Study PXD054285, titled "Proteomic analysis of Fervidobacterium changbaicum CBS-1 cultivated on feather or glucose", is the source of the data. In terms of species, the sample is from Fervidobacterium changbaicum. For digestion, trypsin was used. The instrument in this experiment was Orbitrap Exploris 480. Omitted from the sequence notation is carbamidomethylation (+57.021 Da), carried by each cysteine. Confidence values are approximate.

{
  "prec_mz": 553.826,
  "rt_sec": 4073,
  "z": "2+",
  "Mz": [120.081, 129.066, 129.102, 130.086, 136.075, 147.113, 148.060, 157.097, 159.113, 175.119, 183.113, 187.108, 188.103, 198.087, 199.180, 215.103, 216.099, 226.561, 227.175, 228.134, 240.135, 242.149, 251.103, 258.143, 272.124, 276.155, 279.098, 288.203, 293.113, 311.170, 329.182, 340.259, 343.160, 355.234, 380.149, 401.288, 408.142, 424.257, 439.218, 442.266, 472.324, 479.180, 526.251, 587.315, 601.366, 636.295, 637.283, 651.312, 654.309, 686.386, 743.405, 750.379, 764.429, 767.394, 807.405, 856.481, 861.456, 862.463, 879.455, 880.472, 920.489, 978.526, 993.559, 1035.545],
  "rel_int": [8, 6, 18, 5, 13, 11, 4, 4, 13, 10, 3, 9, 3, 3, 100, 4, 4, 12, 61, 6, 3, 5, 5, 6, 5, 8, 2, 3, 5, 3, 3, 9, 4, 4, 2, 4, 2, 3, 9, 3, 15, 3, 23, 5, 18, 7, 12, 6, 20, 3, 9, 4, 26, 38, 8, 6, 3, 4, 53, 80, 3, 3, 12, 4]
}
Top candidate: LLLLQSYEK
Conf.: secure
Modified residues: none | Molecular formula: C52H87N11O15 | Theoretical neutral mass: 1105.6383 Da | Share of listed intensity explained: 63% | Backbone bonds with an ion: 8 of 8 | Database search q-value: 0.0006 | Source protein: Reverse gyrase (rgy, A0ABX5QV74) | Protein positions: 132-140 | Organism: Fervidobacterium changbaicum | Order not shown by the fragments: none
Peak annotations: y1-H2O 129.102, y1-NH3 130.086, Y immonium 136.075, y1 147.113, internal-QS-CO 188.103, internal-QS-H2O 198.087, a2 199.180, internal-QS 216.099, b2 227.175, internal-LQ 242.149, internal-SY 251.103, y2-H2O 258.143, y2 276.155, internal-YE 293.113, internal-LQS-H2O 311.170, internal-LQS 329.182, b3 340.259, internal-LLQ 355.234, y3 439.218, internal-LLQS 442.266, y4 526.251, y5-H2O 636.295, y5-NH3 637.283, y5 654.309, y6 767.394, y7-H2O 862.463, y7 880.472, y8 993.559